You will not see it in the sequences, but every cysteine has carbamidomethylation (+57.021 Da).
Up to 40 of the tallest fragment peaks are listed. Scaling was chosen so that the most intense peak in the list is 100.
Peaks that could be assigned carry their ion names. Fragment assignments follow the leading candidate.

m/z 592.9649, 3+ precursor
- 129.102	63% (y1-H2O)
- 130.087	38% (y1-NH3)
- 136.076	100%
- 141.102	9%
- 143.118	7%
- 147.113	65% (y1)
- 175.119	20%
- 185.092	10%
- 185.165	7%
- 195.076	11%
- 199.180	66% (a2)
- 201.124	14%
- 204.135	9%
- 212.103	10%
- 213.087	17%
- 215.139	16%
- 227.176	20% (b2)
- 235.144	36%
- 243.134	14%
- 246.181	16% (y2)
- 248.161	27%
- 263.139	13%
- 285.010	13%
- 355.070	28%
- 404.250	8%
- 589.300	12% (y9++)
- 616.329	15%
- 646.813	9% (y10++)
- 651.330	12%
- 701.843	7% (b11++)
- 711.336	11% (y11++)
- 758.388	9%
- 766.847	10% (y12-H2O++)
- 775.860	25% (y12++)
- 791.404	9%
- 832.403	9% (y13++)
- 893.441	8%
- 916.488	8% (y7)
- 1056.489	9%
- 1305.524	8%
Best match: LLEEDNFQERQEVK
How sure: 99%
Lower-ranked matches: nothing close
PTMs: none
Monoisotopic mass: 1775.8690 Da
Taxon: Caenorhabditis elegans
Observed mass: 1775.873 Da

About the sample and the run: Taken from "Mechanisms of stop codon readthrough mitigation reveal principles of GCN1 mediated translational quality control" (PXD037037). The study covers Caenorhabditis elegans and Homo sapiens. Digestion enzyme: trypsin. Peptides were fragmented with HCD and the spectra were recorded on Q Exactive HF.